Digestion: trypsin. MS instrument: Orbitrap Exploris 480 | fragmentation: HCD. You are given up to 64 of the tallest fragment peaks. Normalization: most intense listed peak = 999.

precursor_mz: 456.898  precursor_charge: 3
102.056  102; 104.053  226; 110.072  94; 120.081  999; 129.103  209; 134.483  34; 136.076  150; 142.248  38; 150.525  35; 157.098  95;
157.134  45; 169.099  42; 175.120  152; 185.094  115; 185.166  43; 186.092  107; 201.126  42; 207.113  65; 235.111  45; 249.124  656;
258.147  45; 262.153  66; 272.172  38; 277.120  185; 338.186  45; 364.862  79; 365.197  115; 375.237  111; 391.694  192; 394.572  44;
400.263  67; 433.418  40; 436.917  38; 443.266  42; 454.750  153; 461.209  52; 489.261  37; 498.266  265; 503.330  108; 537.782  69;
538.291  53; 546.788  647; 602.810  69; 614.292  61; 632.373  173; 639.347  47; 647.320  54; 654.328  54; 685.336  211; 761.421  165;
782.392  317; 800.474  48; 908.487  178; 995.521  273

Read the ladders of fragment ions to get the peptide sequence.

The precursor ion (m/z 456.898, charge 3+) has a neutral mass of 1367.672 Da.

y series, reading in from the C-terminus, initial value water plus a proton (19.018):
y1 175.120: +156.102 = R
y2 262.153: +87.033 = S
y3 375.237: +113.084 = L/I
y4 503.330: +128.093 = K
y5 632.373: +129.043 = E
y6 761.421: +129.048 = E
y7 908.487: +147.066 = F
y8 995.521: +87.034 = S
Interval from the last y ion to the full peptide (MH+): 373.16 = residues not identified by this step

b series, read from the N-terminus, starting from a proton (1.007):
b2 277.120: +276.113 = maybe E + F; order not shown
b4 461.209: +184.089 = maybe P + S; order not shown

From b 277.120, y 995.521 and the neutral mass: 97.05 = P

Sequence with mass gaps: [gap 276.113]PSFEEKLSR. L stands for leucine or isoleucine, which have the same mass.

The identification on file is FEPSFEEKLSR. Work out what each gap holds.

276.113 = FE (calculated 276.111)
Peptide mass: 1367.672 Da (calculated).

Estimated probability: 0.90
Assigned peaks: 102.056 imm. E | 120.081 imm. F | 157.098 int PS-CO | 175.120 y1 | 185.094 int PS | 201.126 int LS | 207.113 int SF-CO | 235.111 int SF | 249.124 a2 | 258.147 int EK | 262.153 y2 | 277.120 b2 | 364.862 y9^3 | 375.237 y3 | 454.750 y7^2 | 461.209 b4 | 489.261 y8-H2O^2 | 498.266 y8^2 | 503.330 y4 | 537.782 y9-H2O^2 | 546.788 y9^2 | 602.810 y10-NH3^2 | 632.373 y5 | 761.421 y6 | 908.487 y7 | 995.521 y8